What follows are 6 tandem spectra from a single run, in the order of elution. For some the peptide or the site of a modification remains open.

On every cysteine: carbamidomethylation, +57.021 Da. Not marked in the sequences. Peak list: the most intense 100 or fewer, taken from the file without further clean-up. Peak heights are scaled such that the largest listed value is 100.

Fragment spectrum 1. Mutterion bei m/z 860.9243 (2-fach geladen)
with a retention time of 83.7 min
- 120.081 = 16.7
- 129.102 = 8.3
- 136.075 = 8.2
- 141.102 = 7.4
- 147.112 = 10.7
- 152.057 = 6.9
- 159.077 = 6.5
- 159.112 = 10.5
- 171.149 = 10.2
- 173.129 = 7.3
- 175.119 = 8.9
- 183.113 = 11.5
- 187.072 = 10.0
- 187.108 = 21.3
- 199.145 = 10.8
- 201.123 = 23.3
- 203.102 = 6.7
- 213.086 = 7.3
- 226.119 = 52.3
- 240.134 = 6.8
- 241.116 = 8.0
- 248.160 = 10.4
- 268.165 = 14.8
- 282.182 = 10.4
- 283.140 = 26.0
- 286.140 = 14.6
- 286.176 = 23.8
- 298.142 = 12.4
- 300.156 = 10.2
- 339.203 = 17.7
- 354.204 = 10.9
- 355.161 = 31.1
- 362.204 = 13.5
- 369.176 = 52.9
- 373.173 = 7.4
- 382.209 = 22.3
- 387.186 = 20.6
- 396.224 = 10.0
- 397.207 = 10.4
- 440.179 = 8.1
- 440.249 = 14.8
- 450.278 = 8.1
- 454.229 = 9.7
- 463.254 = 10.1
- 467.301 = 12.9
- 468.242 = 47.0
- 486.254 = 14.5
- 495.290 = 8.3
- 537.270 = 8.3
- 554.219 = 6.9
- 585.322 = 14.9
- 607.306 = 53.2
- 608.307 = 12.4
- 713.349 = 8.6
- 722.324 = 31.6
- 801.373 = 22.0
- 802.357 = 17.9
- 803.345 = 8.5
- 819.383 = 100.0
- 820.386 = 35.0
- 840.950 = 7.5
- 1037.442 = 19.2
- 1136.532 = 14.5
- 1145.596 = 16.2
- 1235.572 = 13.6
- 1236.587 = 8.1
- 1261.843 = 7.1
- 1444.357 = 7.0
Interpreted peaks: 147.112 (y1+ +K), 248.160 (y2+ +T), 362.204 (y3+ +N), 463.254 (y4+ +T), 607.306 (y6+ +GS), 722.324 (y7+ +N[+0.9840]), 819.383 (y8+ +P), 1037.442 (y10+ +SM), 1136.532 (y11+ +V), 1235.572 (y12+ +V), 187.072 (b2+ +AD), 300.156 (b3+ +I), 387.186 (b4+ +S), 486.254 (b5+ +V), 585.322 (b6+ +V), 129.102 (y1-H2O+), 801.373 (y8-H2O+), 802.357 (y8-NH3+), 369.176 (b4-H2O+), 468.242 (b5-H2O+), 159.077 (a2+), 159.112 (internal SV-CO), 171.149 (internal VV-CO), 173.129 (internal IS-CO), 183.113 (internal IS-H2O), 187.108 (internal SV), 199.145 (internal VV), 201.123 (internal IS), 213.086 (internal PN[+0.9840]), 268.165 (internal SVV-H2O), 286.176 (internal SVV), 608.307 (y6+ 13C), 820.386 (y8+ 13C)
Ranking: {"ADISVVVSMPN[+0.9840]GSTNTK": "secure"}
Matched intensity: 61%
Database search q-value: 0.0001

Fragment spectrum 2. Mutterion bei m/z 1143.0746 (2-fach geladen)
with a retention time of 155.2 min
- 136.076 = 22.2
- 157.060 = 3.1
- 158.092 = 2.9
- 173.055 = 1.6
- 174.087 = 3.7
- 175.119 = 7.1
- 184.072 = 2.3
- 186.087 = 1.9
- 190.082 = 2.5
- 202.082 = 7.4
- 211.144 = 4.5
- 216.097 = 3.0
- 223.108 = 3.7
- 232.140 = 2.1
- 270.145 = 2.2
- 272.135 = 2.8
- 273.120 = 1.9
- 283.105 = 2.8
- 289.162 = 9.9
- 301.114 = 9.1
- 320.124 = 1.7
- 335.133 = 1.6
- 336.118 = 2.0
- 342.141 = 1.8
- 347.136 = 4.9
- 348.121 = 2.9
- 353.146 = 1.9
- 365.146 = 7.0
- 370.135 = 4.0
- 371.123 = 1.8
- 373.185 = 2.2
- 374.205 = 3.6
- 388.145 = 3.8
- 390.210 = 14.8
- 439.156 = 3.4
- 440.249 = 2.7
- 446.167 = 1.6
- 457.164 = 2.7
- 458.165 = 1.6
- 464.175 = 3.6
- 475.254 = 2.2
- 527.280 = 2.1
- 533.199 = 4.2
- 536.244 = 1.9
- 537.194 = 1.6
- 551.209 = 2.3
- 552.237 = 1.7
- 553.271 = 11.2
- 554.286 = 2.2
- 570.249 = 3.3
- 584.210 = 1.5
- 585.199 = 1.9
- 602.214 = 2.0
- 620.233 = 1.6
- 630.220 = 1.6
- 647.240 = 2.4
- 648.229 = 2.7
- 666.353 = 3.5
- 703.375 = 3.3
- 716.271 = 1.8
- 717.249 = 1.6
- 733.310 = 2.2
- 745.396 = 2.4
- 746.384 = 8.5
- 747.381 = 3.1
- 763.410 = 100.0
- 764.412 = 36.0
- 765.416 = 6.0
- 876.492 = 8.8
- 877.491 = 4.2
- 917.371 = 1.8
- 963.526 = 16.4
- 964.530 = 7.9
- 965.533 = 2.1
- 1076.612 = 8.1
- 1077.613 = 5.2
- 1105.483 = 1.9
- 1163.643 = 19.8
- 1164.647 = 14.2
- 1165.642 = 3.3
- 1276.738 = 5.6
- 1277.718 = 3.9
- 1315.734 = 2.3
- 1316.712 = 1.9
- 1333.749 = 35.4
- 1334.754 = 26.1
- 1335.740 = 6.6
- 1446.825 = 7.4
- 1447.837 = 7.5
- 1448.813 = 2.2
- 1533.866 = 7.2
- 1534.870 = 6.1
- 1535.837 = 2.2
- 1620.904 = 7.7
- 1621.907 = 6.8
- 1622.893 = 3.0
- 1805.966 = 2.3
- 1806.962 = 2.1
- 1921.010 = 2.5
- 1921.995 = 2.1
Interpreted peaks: 175.119 (y1+ +R), 232.140 (y2+ +G), 289.162 (y3+ +G), 390.210 (y4+ +T), 553.271 (y5+ +Y), 666.353 (y6+ +L), 763.410 (y7+ +P), 876.492 (y8+ +I), 963.526 (y9+ +S), 1076.612 (y10+ +L), 1163.643 (y11+ +S), 1276.738 (y12+ +L), 1333.749 (y13+ +G), 1446.825 (y14+ +I), 1533.866 (y15+ +S), 1620.904 (y16+ +S), 1805.966 (y18+ +GQ), 1921.010 (y19+ +N[+0.9840]), 202.082 (b2+ +NS), 365.146 (b3+ +Y), 537.194 (b5+ +N[+0.9840]G), 158.092 (y1-NH3+), 272.135 (y3-NH3+), 373.185 (y4-NH3+), 536.244 (y5-NH3+), 745.396 (y7-H2O+), 746.384 (y7-NH3+), 1315.734 (y13-H2O+), 1316.712 (y13-NH3+), 184.072 (b2-H2O+), 347.136 (b3-H2O+), 348.121 (b3-NH3+), 647.240 (b6-H2O+), 648.229 (b6-NH3+), 1105.483 (b11-NH3+), 174.087 (a2+), 173.055 (internal N[+0.9840]G), 186.087 (internal GQ), 211.144 (internal IP), 216.097 (internal QS), 273.120 (internal GQS), 301.114 (internal N[+0.9840]GQ), 336.118 (internal YN[+0.9840]G), 374.205 (internal PLY), 388.145 (internal N[+0.9840]GQS), 464.175 (internal YN[+0.9840]GQ), 475.254 (internal PLYT), 136.076 (imm. Y), 747.381 (y7-NH3+ 13C), 764.412 (y7+ 13C), 765.416 (y7+ 13C2), 877.491 (y8+ 13C), 964.530 (y9+ 13C), 965.533 (y9+ 13C2), 1077.613 (y10+ 13C), 1164.647 (y11+ 13C), 1165.642 (y11+ 13C2), 1334.754 (y13+ 13C), 1447.837 (y14+ 13C), 1534.870 (y15+ 13C), 1621.907 (y16+ 13C), 1806.962 (y18+ 13C)
Ranking: {"NSYN[+0.9840]GQSSIGLSLSIPLYTGGR": "probable"}
Matched intensity: 85%

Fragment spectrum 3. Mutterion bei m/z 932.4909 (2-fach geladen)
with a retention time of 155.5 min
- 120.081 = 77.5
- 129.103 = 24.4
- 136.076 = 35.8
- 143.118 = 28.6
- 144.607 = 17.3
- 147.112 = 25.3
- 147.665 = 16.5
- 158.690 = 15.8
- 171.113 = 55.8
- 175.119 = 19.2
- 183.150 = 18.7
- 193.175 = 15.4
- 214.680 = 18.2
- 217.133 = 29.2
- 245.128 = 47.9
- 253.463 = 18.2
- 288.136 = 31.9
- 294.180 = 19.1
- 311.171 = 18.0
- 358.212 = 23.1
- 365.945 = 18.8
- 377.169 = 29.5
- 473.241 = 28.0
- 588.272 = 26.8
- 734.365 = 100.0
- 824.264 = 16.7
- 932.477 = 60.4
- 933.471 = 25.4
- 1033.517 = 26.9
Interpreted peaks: 147.112 (y1+ +K), 377.169 (y3+ +DD), 734.365 (y6+ +PFI), 1033.517 (y9+ +TPT), 171.113 (b2+ +AV), 129.103 (y1-H2O+), 311.171 (b4-H2O+), 143.118 (a2+), 217.133 (internal PF-CO), 245.128 (internal PF), 358.212 (internal PFI), 473.241 (internal PFID), 120.081 (imm. F)
Ranking: {"AVASFELITPTPFIDDK": "probable"}
Matched intensity: 58%
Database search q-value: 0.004
Termini: one end was not made by the enzyme

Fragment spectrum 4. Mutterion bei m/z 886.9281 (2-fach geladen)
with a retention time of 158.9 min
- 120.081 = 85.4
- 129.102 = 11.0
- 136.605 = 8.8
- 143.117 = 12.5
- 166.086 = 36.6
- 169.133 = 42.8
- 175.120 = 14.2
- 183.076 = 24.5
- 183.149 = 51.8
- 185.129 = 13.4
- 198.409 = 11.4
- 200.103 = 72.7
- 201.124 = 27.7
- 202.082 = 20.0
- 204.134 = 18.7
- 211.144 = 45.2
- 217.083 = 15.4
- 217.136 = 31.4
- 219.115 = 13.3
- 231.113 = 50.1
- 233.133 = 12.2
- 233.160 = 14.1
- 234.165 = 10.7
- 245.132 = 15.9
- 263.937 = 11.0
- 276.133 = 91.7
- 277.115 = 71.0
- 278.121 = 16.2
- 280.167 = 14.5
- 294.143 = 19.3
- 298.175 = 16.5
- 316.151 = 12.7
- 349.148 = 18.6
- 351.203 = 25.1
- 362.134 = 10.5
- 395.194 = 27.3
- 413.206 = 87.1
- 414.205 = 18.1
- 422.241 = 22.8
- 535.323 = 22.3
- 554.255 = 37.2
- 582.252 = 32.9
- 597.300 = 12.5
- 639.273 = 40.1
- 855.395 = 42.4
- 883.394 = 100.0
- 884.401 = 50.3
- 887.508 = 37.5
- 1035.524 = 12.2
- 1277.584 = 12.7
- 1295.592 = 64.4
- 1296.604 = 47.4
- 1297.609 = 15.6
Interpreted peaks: 166.086 (y1+ +F), 294.143 (y2+ +Q), 217.083 (b2+ +TD), 582.252 (b5+ +IDH), 639.273 (b6+ +G), 883.394 (b8+ +PF), 1295.592 (b12+), 276.133 (y2-H2O+), 277.115 (y2-NH3+), 1277.584 (b12-H2O+), 554.255 (a5+), 855.395 (a8+), 280.167 (internal PLS-H2O), 298.175 (internal PLS), 316.151 (internal LSD), 413.206 (internal PLSD), 120.081 (imm. F), 278.121 (y2-NH3+ 13C), 414.205 (internal PLSD 13C), 884.401 (b8+ 13C), 1296.604 (b12+ 13C), 1297.609 (b12+ 13C2)
Ranking: {"TDIDHGPFPLSDIAQF": "probable"}
Matched intensity: 56%
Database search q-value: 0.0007
Termini: one end was not made by the enzyme

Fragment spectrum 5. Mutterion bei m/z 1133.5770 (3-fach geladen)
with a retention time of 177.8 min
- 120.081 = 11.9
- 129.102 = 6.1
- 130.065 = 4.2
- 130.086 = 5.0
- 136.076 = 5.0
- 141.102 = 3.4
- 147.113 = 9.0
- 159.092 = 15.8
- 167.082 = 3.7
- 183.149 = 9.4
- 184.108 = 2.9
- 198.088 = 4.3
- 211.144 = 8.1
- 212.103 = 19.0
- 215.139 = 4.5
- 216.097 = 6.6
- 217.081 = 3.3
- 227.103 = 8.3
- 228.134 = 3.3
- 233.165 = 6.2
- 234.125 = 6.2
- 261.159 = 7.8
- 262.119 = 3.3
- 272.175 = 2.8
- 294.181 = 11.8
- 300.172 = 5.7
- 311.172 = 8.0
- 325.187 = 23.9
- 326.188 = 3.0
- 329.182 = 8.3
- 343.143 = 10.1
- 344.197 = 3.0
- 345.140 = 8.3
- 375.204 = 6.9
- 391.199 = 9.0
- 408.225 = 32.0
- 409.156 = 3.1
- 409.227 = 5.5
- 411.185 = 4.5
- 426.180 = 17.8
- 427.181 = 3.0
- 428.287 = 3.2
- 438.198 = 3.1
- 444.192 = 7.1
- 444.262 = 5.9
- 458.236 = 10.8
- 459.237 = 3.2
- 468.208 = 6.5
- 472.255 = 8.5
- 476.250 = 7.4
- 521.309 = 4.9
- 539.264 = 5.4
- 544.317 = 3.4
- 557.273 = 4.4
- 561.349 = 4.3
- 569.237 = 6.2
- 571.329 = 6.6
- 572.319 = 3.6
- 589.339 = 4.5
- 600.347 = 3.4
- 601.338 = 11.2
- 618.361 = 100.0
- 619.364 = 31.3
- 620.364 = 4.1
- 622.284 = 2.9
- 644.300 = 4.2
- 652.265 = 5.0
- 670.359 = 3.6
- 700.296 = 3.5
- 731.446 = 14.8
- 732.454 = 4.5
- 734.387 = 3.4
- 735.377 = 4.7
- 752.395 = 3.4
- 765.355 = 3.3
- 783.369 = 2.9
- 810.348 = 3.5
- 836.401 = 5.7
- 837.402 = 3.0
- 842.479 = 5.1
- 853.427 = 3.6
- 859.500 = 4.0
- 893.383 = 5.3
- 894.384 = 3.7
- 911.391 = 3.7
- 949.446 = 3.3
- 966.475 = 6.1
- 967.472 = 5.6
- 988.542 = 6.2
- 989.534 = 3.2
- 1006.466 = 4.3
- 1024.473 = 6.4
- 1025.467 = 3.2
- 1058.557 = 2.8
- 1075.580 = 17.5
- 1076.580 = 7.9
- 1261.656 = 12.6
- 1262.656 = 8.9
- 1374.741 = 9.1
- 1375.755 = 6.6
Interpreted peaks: 147.113 (y1+ +K), 294.181 (y2+ +F), 408.225 (y3+ +N), 521.309 (y4+ +I), 618.361 (y5+ +P), 731.446 (y6+ +L), 859.500 (y7+ +Q), 988.542 (y8+ +E), 1075.580 (y9+ +S), 1261.656 (y10+ +W), 1374.741 (y11+ +L), 261.159 (b2+ +FL), 375.204 (b3+ +N), 476.250 (b4+ +T), 589.339 (b5+ +L), 752.395 (b6+ +Y), 129.102 (y1-H2O+), 130.086 (y1-NH3+), 391.199 (y3-NH3+), 601.338 (y5-NH3+), 842.479 (y7-NH3+), 1058.557 (y9-NH3+), 458.236 (b4-H2O+), 571.329 (b5-H2O+), 734.387 (b6-H2O+), 735.377 (b6-NH3+), 966.475 (b8-H2O+), 1024.473 (b9-NH3+), 233.165 (a2+), 183.149 (internal LP-CO), 184.108 (internal PN-CO), 198.088 (internal NT-H2O), 211.144 (internal LP), 212.103 (internal PN), 215.139 (internal TL), 216.097 (internal NT), 217.081 (internal SE), 227.103 (internal PE), 228.134 (internal LN), 234.125 (internal NF-CO), 262.119 (internal NF), 272.175 (internal LW-CO), 300.172 (internal LW), 311.172 (internal LNT-H2O), 325.187 (internal PIN), 329.182 (internal LNT), 345.140 (internal SEQ), 411.185 (internal PSPE), 438.198 (internal PEPN), 472.255 (internal PINF), 622.284 (internal PSPEPN), 120.081 (imm. F), 136.076 (imm. Y), 159.092 (imm. W), 326.188 (internal PIN 13C), 409.227 (y3+ 13C), 459.237 (b4-H2O+ 13C), 619.364 (y5+ 13C), 620.364 (y5+ 13C2), 732.454 (y6+ 13C), 967.472 (b8-H2O+ 13C), 1076.580 (y9+ 13C), 1262.656 (y10+ 13C), 1375.755 (y11+ 13C)
Ranking: {"FLNTLYTMGPSPEPNM[+15.9949]TILWSEQLPINFK selected as M+1": "favoured"}

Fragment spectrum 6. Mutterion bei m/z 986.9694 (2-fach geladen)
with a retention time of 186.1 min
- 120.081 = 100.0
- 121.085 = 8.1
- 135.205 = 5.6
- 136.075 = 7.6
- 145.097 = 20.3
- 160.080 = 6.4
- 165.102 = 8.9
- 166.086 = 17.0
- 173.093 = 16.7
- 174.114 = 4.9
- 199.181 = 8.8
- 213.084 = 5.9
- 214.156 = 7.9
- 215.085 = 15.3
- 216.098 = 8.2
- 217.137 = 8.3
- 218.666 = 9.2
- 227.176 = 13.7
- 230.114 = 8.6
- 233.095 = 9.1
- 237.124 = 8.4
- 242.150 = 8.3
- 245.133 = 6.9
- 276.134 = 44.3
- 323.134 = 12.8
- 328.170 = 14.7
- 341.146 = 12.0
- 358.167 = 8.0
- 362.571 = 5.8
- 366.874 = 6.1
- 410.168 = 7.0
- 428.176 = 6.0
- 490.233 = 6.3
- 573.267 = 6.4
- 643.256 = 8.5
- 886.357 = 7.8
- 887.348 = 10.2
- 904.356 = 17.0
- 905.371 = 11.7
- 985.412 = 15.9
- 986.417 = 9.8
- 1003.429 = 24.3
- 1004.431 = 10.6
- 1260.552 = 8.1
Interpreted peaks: 166.086 (y1+ +F), 237.124 (y2+ +A), 230.114 (b2+ +QT), 358.167 (b3+ +Q), 573.267 (b5+ +SQ), 904.356 (b8+ +SED), 1003.429 (b9+ +V), 213.084 (b2-NH3+), 341.146 (b3-NH3+), 428.176 (b4-NH3+), 643.256 (b6-NH3+), 886.357 (b8-H2O+), 887.348 (b8-NH3+), 1260.552 (b11-H2O+), 145.097 (internal TA-CO), 173.093 (internal TA), 199.181 (internal II-CO), 214.156 (internal QI-CO), 215.085 (internal MT-H2O), 216.098 (internal QS), 217.137 (internal IM-CO), 227.176 (internal II), 233.095 (internal MT), 242.150 (internal QI), 245.133 (internal IM), 276.134 (internal FQ), 120.081 (imm. F), 121.085 (imm. F 13C), 1004.431 (b9+ 13C)
Ranking: {"QTQSQSEDVFQIIMTAF": "probable"}
Matched intensity: 77%
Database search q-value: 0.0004
Termini: one end was not made by the enzyme

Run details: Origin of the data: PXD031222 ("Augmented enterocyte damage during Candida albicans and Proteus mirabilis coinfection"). Species listed for the study: Candida albicans and Proteus mirabilis HI4320. Conditions of this sample: strain: HI4320; medium: KBM cell culture medium; treatment: none (unconditioned medium); time: 5 h. The digesting enzyme was trypsin. Analysis was carried out on Q Exactive HF.